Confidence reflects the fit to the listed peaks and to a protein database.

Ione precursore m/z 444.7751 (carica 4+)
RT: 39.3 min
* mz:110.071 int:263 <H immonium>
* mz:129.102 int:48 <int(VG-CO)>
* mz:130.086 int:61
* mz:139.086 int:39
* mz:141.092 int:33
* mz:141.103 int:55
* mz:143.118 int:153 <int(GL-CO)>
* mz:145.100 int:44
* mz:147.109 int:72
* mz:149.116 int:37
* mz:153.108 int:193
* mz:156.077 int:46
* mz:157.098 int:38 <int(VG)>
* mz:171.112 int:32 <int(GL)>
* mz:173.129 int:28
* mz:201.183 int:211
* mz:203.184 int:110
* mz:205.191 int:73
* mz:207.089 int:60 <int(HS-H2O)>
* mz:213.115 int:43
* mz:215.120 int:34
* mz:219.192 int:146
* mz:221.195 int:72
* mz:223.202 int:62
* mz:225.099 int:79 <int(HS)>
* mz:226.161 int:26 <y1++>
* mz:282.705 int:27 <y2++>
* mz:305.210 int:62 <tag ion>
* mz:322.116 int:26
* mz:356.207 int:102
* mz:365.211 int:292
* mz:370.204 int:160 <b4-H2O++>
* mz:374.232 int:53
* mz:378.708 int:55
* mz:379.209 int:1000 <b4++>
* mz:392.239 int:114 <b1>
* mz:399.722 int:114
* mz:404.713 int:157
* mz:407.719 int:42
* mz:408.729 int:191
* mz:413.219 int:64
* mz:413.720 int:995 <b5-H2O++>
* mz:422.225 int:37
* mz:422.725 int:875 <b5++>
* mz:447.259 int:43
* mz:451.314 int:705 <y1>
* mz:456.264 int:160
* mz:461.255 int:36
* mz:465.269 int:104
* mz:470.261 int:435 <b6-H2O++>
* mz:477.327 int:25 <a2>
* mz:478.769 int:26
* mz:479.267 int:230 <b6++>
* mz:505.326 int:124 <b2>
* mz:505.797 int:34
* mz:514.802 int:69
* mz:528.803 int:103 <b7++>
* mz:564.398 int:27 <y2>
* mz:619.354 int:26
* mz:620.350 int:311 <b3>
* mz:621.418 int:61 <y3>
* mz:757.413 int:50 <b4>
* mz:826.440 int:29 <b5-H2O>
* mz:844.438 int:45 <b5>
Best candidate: [+304.2054]-SIN[+0.9840]HSLVVGLK[+304.2054] - 0.99
Modified residues: an iTRAQ 8-plex tag on the N-terminus, deamidation on N3 and an iTRAQ 8-plex tag on K11
Calculated monoisotopic mass: 1775.0766 Da
Precursor mass error: -3.0 ppm
Cleavages seen: 10 of 10
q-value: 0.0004
Residues the ladder does not order: none

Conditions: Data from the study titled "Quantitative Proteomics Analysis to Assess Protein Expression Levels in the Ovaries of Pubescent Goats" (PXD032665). Source organism: Capra hircus. Sample details: strain: Anhui white goat; material: ovary; itraq mix: prepubertal and pubertal ovaries. Digestion protease: trypsin. Tandem mass spectra were obtained on Q Exactive HF.